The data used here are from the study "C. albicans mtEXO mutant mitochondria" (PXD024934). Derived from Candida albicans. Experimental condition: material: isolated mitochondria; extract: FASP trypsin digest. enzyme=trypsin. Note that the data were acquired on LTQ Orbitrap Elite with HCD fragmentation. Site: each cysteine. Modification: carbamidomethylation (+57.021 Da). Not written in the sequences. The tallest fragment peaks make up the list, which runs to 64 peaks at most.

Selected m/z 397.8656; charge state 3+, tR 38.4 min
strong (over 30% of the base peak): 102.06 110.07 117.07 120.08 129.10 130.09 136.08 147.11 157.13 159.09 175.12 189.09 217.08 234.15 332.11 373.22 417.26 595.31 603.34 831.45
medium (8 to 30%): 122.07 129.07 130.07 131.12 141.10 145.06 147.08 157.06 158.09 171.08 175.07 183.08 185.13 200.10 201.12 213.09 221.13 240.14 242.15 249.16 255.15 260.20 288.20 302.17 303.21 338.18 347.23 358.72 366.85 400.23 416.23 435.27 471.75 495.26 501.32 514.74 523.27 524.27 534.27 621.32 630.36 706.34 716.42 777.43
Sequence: GSSEDIWNKR (confident)
Elemental formula: C50H78N16O18; Calculated monoisotopic mass: 1190.5680 Da; Bond coverage: 7 of 9; Source protein: Early meiotic induction protein 1 (CAALFM_C205020WA, Q59ZI6); Species: Candida albicans; Precursor neutral mass: 1190.575 Da; Stretches of unproven order: G1-S2, S3-E4
Fragment assignments: 102.06 (imm E) | 117.07 (a2+) | 145.06 (b2+) | 158.09 (y1-NH3+) | 159.09 (imm W) | 175.12 (y1+) | 302.17 (y4++) | 303.21 (y2+) | 332.11 (SED internal) | 358.72 (y5++) | 400.23 (y3-NH3+) | 416.23 (y6++) | 417.26 (y3+) | 471.75 (y7-H2O++) | 524.27 (y8++) | 603.34 (y4+) | 716.42 (y5+) | 831.45 (y6+)